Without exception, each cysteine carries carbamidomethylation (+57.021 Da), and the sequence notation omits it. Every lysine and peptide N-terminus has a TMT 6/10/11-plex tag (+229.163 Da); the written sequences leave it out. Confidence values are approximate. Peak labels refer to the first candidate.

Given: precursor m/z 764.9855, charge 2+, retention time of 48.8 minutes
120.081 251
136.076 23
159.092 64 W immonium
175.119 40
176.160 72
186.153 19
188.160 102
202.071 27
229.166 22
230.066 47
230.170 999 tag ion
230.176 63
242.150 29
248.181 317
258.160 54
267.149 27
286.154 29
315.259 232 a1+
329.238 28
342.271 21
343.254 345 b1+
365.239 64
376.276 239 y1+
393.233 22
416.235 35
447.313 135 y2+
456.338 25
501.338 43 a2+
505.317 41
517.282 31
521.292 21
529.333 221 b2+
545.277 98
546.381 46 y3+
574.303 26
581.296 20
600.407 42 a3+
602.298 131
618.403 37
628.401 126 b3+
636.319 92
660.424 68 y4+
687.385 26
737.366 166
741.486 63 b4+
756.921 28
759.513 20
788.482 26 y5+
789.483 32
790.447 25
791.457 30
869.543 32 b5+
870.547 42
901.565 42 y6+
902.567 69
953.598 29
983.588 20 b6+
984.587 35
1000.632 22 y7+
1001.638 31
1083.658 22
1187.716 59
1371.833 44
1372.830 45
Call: IWVLQNVAK
Probability: 99%
Modified residues: only the fixed ones | Elemental formula: C67[13C]8H123N15[15N]2O16 | Precursor mass error: +1.4 ppm | Share of listed intensity explained: 52% | Bonds covered: 8 of 8 | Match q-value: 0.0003 | Taxon: Rattus norvegicus | Stretches of unproven order: none

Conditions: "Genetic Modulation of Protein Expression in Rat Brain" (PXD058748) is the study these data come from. The sample under study is from Rattus norvegicus. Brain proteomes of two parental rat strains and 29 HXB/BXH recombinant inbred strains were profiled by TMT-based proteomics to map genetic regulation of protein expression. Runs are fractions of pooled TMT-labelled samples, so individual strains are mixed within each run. Experimental condition: material: whole brain. The digesting enzyme was trypsin. MS2 spectra: HCD, acquired on Orbitrap Fusion.